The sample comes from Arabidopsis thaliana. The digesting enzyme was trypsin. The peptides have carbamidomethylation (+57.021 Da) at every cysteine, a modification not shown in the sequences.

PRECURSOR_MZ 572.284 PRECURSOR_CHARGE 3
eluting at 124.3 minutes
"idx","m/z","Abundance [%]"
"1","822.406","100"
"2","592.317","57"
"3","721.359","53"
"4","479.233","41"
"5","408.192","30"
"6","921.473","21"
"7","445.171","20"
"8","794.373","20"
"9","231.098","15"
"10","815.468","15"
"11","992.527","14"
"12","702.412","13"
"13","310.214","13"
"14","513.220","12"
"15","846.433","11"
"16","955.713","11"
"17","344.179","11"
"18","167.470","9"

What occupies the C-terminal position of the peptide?
K, lysine.

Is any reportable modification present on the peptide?
No, there is none to report.

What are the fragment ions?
{"822.41": "y7", "592.32": "y5", "721.36": "y6", "479.23": "y4", "408.19": "y3", "921.47": "y8", "445.17": "b4-18", "794.37": "b7", "231.10": "internal TE", "992.53": "y9"}

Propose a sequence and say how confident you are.
EDAFFLAVTELACTK
How sure: firm, 99%

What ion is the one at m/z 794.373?
m/z 794.373 = b7; the first 7 residues (EDAFFLA), charge 1+.